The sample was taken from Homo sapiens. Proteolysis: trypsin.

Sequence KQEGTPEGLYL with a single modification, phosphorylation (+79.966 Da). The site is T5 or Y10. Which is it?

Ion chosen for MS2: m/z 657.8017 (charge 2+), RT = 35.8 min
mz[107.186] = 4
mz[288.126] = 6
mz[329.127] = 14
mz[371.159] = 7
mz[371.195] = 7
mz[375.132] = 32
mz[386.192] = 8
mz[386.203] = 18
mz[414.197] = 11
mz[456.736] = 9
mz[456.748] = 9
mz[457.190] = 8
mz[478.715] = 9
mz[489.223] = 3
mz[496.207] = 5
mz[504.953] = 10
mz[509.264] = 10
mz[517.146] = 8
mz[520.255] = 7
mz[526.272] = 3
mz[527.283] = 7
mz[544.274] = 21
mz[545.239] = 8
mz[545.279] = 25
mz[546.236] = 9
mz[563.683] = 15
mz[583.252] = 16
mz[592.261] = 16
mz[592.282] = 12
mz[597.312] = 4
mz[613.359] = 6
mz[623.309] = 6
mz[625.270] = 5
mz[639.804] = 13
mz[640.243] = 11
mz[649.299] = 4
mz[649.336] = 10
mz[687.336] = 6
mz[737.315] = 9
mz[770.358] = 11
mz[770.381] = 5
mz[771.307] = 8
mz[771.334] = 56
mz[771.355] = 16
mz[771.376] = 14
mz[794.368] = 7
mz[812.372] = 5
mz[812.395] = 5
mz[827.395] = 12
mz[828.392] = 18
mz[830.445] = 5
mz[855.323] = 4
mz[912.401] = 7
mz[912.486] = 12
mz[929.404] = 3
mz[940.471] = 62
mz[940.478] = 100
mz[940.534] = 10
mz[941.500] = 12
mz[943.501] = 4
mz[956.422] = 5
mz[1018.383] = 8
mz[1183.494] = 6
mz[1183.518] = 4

Evidence: y2+ at 375.132, y6+ at 771.334 and b9+ at 940.471. Fits Y10. Does not fit T5. The modification sits at Y10, so the peptide is KQEGTPEGLY[Phospho]L.

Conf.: almost certain
Peak assignments: 375.13 = y2+, 386.20 = b3+, 414.20 = b8++, 526.27 = b5-H2O+, 544.27 = b5+, 545.24 = y4+, 583.25 = b10-H2O++, 592.26 = b10++, 623.31 = b6-H2O+, 640.24 = internal-PEGLY[Phospho], 649.30 = p-NH3++, 770.36 = b7+, 771.33 = y6+, 827.40 = b8+, 912.49 = a9+, 929.40 = y8+, 940.47 = b9+, 1183.49 = b10+